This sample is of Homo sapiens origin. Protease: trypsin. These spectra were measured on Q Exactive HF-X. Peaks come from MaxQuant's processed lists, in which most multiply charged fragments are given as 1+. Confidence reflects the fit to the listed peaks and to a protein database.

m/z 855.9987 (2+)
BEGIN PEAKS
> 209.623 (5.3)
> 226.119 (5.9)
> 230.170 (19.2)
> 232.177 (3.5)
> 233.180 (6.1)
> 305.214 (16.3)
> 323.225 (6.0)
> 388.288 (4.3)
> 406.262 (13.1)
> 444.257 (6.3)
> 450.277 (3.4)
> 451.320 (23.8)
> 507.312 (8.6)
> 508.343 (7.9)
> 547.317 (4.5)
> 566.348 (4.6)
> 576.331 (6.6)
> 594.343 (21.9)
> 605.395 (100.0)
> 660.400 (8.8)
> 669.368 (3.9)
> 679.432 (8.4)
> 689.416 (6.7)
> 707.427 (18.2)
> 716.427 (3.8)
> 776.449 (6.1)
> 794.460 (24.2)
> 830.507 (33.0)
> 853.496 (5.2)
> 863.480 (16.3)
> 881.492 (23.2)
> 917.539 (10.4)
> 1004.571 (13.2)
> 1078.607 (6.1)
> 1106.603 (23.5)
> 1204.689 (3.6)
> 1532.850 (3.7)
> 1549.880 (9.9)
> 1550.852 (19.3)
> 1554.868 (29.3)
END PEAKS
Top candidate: [TMTpro]-TTSISSPQPGK[TMTpro] (high)
Modified residues: a TMTpro tag on the N-terminus and a TMTpro tag on K11 | Explained intensity: 75% | Cleavages seen: 9 of 10 | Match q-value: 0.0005 | Protein's organism: Homo sapiens | Measured neutral mass: 1709.983 Da | Stretches of unproven order: P7-Q8
Fragment matches: 605.395 = y3 | 830.507 = y5 | 794.460 = b5 | 451.320 = y1 | 1106.603 = b8 | 881.492 = b6 | 594.343 = b3 | 707.427 = b4 | 305.214 = tag ion | 863.480 = b6-H2O | 1004.571 = y7 | 406.262 = b1 | 917.539 = y6 | 507.312 = b2 | 679.432 = a4 | 508.343 = y2 | 689.416 = b4-H2O | 576.331 = b3-H2O | 1078.607 = a8 | 776.449 = b5-H2O | 226.119 = int. PQ | 853.496 = a6 | 566.348 = a3 | 716.427 = y4-NH3 | 1204.689 = y9